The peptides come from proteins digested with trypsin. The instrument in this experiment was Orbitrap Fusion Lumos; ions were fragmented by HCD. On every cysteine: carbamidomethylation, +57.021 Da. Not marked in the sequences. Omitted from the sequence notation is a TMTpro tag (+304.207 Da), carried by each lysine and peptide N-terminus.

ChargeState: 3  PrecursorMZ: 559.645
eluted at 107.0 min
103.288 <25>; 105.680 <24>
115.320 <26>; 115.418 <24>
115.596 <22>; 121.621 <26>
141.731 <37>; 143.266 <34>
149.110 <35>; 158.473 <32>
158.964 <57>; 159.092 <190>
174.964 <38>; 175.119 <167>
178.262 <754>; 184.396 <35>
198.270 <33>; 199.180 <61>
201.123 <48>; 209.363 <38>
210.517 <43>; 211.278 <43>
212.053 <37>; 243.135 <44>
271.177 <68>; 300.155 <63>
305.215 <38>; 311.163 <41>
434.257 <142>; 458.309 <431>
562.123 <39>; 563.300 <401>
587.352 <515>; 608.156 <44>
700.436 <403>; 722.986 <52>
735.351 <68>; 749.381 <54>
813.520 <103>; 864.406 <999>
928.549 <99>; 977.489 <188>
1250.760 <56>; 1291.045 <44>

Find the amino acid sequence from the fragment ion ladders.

Precursor at m/z 559.645 and 3+, hence neutral mass 1675.913 Da.

Reading the y ions from the C-terminus, with water plus a proton (19.018) as the start:
y1 175.119: +156.101 = R
y(n) 458.309: +283.190 = residues not identified by this step
y(n) 587.352: +129.043 = E
y(n) 700.436: +113.084 = L/I
y(n) 813.520: +113.084 = L/I
y(n) 928.549: +115.029 = D
The last y ion falls 748.37 short of MH+, which corresponds to residues not identified by this step

The b ladder begins at 1.007 (a proton) and is read from the N-terminus:
b1 434.257: +433.250 = E with the terminal +304.21
b2 563.300: +129.043 = E
b3 749.381: +186.081 = W
b4 864.406: +115.025 = D
b5 977.489: +113.083 = L/I

Reading, N- to C-terminus: EEWDLLE<gap 283.190>R (unresolved stretches are given as masses). Each L may be isoleucine.

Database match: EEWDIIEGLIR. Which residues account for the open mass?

- GLI: calculated 283.190, observed 283.190
The whole peptide comes to 1675.911 Da, against 1675.913 measured.

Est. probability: 0.99
Peaks accounted for: 175.119 [y1] | 458.309 [y4] | 587.352 [y5] | 700.436 [y6] | 813.520 [y7] | 928.549 [y8] | 434.257 [b1] | 563.300 [b2] | 749.381 [b3] | 864.406 [b4] | 977.489 [b5] | 271.177 [y2-NH3] | 243.135 [int. IE] | 300.155 [int. IEG] | 159.092 [imm W] | 305.215 [intact tag]